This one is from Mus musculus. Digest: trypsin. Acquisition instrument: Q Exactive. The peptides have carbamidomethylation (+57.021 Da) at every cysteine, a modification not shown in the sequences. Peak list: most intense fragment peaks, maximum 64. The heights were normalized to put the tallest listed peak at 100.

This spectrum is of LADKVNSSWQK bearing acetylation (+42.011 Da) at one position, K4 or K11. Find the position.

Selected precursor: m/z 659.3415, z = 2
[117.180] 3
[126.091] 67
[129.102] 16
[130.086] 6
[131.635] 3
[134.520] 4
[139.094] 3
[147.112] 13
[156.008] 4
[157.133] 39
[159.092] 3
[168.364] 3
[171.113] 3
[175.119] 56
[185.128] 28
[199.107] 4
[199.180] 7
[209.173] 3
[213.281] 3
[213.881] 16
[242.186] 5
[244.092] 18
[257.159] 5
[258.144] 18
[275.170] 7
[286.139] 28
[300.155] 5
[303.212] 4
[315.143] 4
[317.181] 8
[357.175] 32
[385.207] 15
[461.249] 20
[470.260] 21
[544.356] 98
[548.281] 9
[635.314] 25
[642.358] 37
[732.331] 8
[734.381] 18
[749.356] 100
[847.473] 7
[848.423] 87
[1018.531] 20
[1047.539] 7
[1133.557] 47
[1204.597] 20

Ion(s) y5 at 635.314, y6 at 749.356 and y7 at 848.423: match for K4, no match for K11. Answer: K4 (LADK[Acetyl]VNSSWQK).

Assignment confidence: very high, 99%
Peaks accounted for:
  749.356 y6
  848.423 y7
  126.091 immonium K(ac)-NH3
  1133.557 y9
  157.133 a2
  357.175 int ADK[Acetyl]
  286.139 int DK[Acetyl]
  185.128 b2
  635.314 y5
  470.260 b4
  1204.597 y10
  1018.531 y8
  461.249 y3
  258.144 y2-NH3
  129.102 y1-H2O
  385.207 int DK[Acetyl]V
  147.112 y1
  548.281 y4
  732.331 y6-NH3
  275.170 y2
  130.086 y1-NH3
  300.155 b3
  257.159 y2-H2O
  315.143 int WQ
  159.092 immonium W